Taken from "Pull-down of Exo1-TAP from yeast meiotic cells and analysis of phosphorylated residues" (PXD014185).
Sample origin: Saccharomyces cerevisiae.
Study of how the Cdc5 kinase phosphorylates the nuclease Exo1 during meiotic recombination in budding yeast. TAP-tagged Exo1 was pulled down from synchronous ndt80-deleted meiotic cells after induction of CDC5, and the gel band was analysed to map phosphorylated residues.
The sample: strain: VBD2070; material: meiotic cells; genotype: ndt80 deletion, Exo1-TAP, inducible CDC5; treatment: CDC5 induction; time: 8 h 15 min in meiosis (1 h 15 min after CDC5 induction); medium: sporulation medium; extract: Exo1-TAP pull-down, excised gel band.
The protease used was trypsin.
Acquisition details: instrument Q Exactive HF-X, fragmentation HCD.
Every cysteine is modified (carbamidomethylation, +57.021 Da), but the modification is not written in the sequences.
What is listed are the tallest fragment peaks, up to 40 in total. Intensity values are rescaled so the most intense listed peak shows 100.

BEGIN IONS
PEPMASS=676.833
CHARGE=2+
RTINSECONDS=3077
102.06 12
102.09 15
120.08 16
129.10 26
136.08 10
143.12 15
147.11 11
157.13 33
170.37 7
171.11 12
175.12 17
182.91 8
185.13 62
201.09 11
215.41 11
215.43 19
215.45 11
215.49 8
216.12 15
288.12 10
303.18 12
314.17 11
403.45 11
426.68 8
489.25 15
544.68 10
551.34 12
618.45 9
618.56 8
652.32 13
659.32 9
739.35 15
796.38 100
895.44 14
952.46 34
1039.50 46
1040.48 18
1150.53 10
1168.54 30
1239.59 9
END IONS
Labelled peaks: 102.06 is immonium E, 136.08 is immonium Y, 157.13 is a(2), 175.12 is y(1), 185.13 is b(2), 201.09 is int AE, 288.12 is int AES, 303.18 is y(3), 314.17 is b(3), 489.25 is y(4), 652.32 is y(5), 739.35 is y(6), 796.38 is y(7), 895.44 is y(8), 952.46 is y(9), 1039.50 is y(10), 1150.53 is y(11)-H2O, 1168.54 is y(11), 1239.59 is y(12)
Shortlist:
* LAESGVGSYWGAR, 99%
Formula: C60H89N17O19
Explained intensity: 64%
From protein: Arginine metabolism regulation protein II (ARG81, P05085)
Residues: 835-847
Taxon: Saccharomyces cerevisiae
Observed mass: 1351.651 Da
Residues whose order the peaks leave open: G11-A12